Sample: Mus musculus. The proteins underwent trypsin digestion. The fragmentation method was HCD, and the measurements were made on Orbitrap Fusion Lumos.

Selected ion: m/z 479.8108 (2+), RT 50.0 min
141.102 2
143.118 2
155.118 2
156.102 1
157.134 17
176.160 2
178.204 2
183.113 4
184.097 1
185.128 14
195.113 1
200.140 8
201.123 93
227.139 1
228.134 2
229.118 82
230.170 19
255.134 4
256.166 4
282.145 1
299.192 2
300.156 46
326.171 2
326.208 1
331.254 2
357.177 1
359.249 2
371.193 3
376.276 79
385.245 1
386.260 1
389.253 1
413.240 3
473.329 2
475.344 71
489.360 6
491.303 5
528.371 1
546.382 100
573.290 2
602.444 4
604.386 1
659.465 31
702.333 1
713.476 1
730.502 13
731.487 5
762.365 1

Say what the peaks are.
  376.276 y1 +K(+229.16)
  489.360 y2 +I
  546.382 y3 +G
  659.465 y4 +L
  300.156 b3 +(+42.01)-ASV
  413.240 b4 +L
  359.249 y1-NH3
  528.371 y3-H2O
  282.145 b3-H2O
  385.245 a4
  230.170 whole tag

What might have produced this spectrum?
(+42.01)-ASVLGIK(+229.16) (confidence 95%)

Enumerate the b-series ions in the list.
b3 and b4.